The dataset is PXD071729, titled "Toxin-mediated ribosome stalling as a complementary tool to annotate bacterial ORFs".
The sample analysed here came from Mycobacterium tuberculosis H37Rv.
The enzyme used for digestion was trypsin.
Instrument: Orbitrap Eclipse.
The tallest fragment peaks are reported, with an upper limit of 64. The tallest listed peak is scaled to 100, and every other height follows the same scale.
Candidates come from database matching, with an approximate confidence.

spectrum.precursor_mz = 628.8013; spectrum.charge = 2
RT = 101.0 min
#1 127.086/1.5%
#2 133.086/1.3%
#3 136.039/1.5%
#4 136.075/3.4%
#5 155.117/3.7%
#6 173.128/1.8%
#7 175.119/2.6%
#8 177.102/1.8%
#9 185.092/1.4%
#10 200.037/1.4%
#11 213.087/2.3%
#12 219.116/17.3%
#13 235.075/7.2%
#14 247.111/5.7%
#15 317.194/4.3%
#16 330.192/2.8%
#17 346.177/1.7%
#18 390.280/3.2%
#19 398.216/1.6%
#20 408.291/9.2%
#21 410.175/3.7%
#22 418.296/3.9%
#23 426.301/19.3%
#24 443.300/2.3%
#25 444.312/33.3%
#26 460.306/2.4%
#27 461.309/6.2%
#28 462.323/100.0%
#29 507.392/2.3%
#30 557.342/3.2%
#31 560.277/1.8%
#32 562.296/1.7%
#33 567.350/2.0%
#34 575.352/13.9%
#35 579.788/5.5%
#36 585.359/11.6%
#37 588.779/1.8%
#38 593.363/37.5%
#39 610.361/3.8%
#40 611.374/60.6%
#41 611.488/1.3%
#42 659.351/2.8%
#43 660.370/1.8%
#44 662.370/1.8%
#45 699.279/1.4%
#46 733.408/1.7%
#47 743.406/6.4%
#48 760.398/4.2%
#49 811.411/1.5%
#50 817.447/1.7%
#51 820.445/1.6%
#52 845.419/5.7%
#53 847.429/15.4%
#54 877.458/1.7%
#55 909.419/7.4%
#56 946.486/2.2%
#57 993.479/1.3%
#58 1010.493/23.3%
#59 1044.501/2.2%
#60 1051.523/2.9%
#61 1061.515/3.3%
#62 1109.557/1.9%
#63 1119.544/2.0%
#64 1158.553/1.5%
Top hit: M(ox)VYSTNLDAAR
How sure: very strong, 99%
Chemical formula: C52H85N15O19S; Calculated mass: 1255.5867 Da; Bond coverage: 7 of 10; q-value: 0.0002; Precursor neutral mass: 1255.588 Da; Order not shown by the fragments: N6-D8
Peak annotations: y9 (1010.493), a2 (219.116), y8 (847.429), b2 (247.111), y3 (317.194), y7 (760.398), b3 (410.175), immonium Y (136.075), y6 (659.351), y1 (175.119), y10 (1109.557), b3-CH4SO (346.177)